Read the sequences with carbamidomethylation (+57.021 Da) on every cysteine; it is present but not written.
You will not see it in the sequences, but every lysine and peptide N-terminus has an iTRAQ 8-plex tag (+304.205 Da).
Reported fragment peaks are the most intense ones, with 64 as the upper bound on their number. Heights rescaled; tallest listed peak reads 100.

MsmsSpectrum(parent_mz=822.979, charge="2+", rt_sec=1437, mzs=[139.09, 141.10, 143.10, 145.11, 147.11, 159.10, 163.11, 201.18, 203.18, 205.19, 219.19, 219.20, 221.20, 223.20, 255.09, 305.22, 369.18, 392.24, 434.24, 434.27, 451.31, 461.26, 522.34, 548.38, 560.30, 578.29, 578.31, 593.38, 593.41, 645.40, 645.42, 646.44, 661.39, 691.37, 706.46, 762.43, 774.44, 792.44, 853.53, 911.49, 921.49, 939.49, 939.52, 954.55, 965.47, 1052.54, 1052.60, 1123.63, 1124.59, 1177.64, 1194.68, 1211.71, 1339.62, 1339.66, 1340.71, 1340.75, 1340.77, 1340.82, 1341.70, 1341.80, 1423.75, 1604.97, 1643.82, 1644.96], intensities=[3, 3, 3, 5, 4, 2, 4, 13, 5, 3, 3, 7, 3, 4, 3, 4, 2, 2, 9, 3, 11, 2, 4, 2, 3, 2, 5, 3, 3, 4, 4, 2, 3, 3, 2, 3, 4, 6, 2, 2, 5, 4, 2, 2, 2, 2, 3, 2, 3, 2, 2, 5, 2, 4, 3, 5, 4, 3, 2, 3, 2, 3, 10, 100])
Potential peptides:
#1 EGSLTFLAAK 0.90
Modified residues: only the fixed ones | Molecular formula: C61[13C]14H125N17[15N]2O21 | Cleavages seen: 6 of 9 | Neutral mass: 1643.943 Da | Residues whose order the peaks leave open: E1-S3, L4-T5
Identified fragments: 451.31 y1, 853.53 y5, 578.31 b3, 792.44 b5, 939.52 b6, 1052.60 b7, 1123.63 b8, 1194.68 b9, 560.30 b3-H2O, 774.44 b5-H2O, 921.49 b6-H2O, 305.22 cleaved tag

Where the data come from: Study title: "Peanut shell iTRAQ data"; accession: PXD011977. The analysed material came from Arachis hypogaea. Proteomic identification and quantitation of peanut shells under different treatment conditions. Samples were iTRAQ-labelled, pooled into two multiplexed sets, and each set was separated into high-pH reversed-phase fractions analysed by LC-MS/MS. Sample conditions: run type: fraction series; material: shell; extract: high-pH reversed-phase peptide fraction; itraq channels: mixed treatment conditions. Protease used: trypsin. Acquisition instrument: TripleTOF 5600.